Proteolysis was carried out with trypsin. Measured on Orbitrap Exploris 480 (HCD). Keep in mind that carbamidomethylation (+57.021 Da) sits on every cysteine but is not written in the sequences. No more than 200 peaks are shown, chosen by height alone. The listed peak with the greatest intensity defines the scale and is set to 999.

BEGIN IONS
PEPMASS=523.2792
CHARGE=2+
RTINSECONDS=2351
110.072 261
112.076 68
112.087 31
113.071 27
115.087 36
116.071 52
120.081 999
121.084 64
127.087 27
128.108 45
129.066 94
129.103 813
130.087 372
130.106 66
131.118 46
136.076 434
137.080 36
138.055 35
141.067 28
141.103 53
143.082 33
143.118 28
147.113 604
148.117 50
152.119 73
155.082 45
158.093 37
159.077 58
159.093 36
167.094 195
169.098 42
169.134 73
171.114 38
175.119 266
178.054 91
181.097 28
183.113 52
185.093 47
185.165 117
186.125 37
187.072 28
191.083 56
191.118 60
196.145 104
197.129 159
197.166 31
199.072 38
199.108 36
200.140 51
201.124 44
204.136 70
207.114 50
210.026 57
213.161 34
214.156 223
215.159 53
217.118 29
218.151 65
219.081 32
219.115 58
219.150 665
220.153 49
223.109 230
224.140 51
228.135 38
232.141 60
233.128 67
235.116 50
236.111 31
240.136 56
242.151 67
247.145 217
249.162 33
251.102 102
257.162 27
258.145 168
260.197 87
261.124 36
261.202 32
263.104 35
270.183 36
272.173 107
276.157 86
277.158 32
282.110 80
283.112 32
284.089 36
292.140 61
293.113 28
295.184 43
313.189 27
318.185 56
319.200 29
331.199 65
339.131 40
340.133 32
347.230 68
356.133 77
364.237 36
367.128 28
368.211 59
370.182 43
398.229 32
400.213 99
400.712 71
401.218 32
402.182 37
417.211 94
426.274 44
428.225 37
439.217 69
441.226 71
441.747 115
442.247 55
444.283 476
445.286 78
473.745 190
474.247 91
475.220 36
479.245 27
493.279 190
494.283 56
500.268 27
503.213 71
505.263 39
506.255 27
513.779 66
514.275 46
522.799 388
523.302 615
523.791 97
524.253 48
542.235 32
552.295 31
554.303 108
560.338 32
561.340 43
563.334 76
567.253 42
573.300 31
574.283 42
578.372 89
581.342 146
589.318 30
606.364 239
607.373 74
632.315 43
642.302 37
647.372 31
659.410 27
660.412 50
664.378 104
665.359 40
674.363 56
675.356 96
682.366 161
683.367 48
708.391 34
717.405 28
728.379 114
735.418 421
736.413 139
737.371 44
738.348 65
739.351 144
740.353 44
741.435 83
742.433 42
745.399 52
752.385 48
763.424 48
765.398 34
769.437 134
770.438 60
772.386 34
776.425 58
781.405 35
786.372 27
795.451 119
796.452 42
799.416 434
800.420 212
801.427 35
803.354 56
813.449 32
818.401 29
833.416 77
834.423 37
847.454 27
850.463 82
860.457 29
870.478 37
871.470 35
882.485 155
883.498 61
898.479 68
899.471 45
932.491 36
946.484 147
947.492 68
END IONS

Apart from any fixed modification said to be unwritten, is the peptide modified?
Yes. Modification list: oxidation on M4.

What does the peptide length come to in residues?
It has 9 residues.

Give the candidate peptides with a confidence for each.
1) VFAM(+15.99)HPSLK, 99%

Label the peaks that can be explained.
120.081 -> F immonium, 129.103 -> y1-18, 219.150 -> a2, 147.113 -> y1, 444.283 -> y4, 799.416 -> y7, 735.418 -> y7-64, 130.087 -> y1-17, 110.072 -> H immonium, 247.145 -> b2, 800.420 -> y7 iso1, 473.745 -> y8^2+, 882.485 -> y8-64, 946.484 -> y8, 581.342 -> y5, 441.747 -> y8-64^2+, 728.379 -> y6, 664.378 -> y6-64, 400.213 -> y7^2+, 474.247 -> y8^2+ iso1, 260.197 -> y2, 445.286 -> y4 iso1, 563.334 -> y5-18, 441.226 -> b8-18^2+, 400.712 -> y7^2+ iso1, 947.492 -> y8 iso1, 347.230 -> y3, 130.106 -> y1-18 iso1, 121.084 -> F immonium iso1, 368.211 -> y7-64^2+, 318.185 -> b3, 442.247 -> y8-64^2+ iso1, 148.117 -> y1 iso1, 220.153 -> a2 iso1, 426.274 -> y4-18, 801.427 -> y7 iso2, 781.405 -> y7-18, 261.202 -> y2 iso1, 401.218 -> b4-64